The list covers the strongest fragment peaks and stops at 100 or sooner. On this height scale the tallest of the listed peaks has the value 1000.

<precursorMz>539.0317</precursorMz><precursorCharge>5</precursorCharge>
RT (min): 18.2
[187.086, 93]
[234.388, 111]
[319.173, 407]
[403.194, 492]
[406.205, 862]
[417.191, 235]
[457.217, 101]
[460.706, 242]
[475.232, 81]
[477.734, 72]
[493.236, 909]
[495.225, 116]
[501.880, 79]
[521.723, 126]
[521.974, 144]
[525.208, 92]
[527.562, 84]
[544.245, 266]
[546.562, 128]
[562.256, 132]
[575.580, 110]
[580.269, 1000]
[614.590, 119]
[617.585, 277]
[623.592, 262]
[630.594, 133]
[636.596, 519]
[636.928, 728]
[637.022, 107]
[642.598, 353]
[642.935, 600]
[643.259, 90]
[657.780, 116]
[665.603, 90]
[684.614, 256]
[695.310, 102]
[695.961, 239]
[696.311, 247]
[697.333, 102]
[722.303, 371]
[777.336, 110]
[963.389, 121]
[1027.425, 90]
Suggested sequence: GRHGSGSGHSSSYGQ(deam)HGSGSGWSSSSGR (0.95)
PTMs: deamidation on Q15; Molecular formula: C106H155N41O43; Calculated monoisotopic mass: 2690.1202 Da; Explained intensity: 58%; Backbone bonds with an ion: 14 of 27; Source protein: Hornerin (HRNR, Q86YZ3); Species: Homo sapiens; Residues the ladder does not order: G1-G8, S11-G14, G19-S20, S26-R28
Labelled peaks: 319.173 is y3 | 406.205 is y4 | 493.236 is y5 | 580.269 is y6 | 696.311 is b8 | 417.191 is b9^2 | 460.706 is b10^2 | 657.780 is b14^2 | 722.303 is b15^2 | 527.562 is b16^3 | 546.562 is b17^3 | 575.580 is b18^3 | 623.592 is b20^3 | 963.389 is b21^2 | 642.598 is b21^3 | 475.232 is y5-18 | 562.256 is y6-18 | 495.225 is b11-18^2 | 642.935 is b21^3 iso1

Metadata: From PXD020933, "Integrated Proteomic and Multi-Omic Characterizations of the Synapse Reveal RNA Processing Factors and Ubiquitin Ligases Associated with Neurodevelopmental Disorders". Species in the dataset: Homo sapiens and Mus musculus. Sample conditions: material: cortex; genotype: wild type; treatment: immunoprecipitation with anti-DDX3X; time: adult; extract: immunoprecipitate. The protease here was trypsin. MS instrument: Q Exactive | fragmentation: HCD.